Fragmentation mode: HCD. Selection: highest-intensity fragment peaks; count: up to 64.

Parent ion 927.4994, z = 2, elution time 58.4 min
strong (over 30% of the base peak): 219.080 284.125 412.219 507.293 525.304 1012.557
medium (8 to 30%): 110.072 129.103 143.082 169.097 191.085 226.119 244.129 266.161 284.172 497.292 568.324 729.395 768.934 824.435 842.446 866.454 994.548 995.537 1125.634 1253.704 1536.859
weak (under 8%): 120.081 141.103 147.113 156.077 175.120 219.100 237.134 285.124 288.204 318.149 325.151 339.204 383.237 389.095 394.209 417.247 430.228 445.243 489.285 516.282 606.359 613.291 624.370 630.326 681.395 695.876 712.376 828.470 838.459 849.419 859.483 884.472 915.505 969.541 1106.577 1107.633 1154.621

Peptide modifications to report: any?
No, none to report.

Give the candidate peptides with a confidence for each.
{"SMVPADKLPSFLANVHK": 0.99}

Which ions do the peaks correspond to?
1012.56 y9; 412.22 int PADK; 219.08 b2; 525.30 int PADKL; 284.13 int PAD; 191.09 a2; 768.93 y14++; 1125.63 y10; 110.07 H immonium; 129.10 y1-H2O; 284.17 y2; 244.13 int DK; 994.55 y9-H2O; 1536.86 y14; 266.16 y2-H2O; 842.45 b8; 169.10 int PA; 995.54 y9-NH3; 568.32 y5; 824.44 b8-H2O; 497.29 y4; 516.28 int PSFLA; 915.51 y8; 630.33 int PSFLAN; 318.15 b3; 120.08 F immonium; 445.24 int LPSF; 383.24 y3; 828.47 y7; 147.11 y1; 1107.63 y10-H2O; 681.40 y6; 141.10 int PA-CO; 237.13 int VH

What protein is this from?
N-acetylgalactosamine kinase (GALK2, Q01415), residues 410 to 426.